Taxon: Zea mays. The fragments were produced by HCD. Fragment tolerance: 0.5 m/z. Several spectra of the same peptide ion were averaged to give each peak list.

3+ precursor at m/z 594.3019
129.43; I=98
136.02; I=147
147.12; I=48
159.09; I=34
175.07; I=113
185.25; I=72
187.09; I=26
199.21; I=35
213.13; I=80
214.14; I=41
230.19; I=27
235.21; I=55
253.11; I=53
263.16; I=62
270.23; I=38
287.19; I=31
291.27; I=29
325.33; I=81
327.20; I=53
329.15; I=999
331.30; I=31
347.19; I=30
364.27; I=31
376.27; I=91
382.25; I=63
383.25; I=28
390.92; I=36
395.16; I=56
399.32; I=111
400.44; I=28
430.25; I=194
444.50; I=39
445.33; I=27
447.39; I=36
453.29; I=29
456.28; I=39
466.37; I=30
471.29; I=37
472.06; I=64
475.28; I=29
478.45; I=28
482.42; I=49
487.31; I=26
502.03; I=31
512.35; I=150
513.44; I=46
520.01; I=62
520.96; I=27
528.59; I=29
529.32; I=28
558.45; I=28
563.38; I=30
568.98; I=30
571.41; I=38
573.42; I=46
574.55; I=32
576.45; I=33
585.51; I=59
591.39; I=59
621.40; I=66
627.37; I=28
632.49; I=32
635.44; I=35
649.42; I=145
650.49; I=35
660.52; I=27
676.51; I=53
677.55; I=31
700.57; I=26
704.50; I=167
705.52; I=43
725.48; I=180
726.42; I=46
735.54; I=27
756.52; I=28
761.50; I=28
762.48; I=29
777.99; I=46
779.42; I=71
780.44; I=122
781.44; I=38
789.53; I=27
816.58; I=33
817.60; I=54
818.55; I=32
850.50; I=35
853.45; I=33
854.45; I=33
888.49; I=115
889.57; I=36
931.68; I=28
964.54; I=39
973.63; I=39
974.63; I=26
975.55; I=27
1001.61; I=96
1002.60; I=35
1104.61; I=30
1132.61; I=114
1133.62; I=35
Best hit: LRPDQDYLMHISHR (0.99)
PTMs: none
Explained intensity: 25%
Protein match: Sucrose-phosphate synthase (SPS, P31927)
Position in protein: 872-885
Species: Zea mays
Residues the ladder does not order: L1-R2, P3-D4, Q5-D6, S12-H13
Ion assignments: b6 = 725.48, y4 = 512.35, y5 = 649.42, y6 = 780.44, b7 = 888.49, b9 = 1132.61, y1 = 175.07, y3 = 399.32, b8 = 1001.61, y5++ = 325.33, b4 = 482.42, y4 isotope = 513.44, b2 = 270.23, y6 isotope = 781.44, b7 isotope = 889.57, b8 isotope = 1002.60, b9 isotope = 1133.62, y6-H2O = 762.48, y3 isotope = 400.44